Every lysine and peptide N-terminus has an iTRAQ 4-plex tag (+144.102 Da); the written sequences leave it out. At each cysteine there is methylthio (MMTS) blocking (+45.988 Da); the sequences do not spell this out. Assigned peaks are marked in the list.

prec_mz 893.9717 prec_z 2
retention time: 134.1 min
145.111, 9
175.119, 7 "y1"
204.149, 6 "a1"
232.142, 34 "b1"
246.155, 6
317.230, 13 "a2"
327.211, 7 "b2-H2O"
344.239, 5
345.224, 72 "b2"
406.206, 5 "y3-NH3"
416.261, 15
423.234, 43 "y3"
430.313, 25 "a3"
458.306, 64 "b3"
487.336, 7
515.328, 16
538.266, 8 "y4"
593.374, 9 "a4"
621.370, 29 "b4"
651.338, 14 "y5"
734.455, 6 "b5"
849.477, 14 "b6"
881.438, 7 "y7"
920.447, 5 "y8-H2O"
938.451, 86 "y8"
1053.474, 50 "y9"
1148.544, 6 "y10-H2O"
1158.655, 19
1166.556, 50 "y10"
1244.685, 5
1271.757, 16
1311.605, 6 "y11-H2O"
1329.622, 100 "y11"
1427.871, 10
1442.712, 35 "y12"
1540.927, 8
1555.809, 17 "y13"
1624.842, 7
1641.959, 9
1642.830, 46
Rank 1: SLIYLDGTELDFTR (secure, 99%)
Share of listed intensity explained: 80%
Protein's organism: Acidithiobacillus ferrooxidans
Observed mass: 1785.929 Da

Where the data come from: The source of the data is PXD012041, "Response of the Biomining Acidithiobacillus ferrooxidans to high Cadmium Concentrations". The sample was prepared from Acidithiobacillus ferrooxidans ATCC 53993. Experimental condition: strain: ATCC 53993; material: cells; itraq mix: control (114), adapted to 100 mM CdSO4 (115), 60 min shock in 75 mM CdSO4 (116). The protease used was trypsin. Measurements were performed with TripleTOF 5600 as the instrument.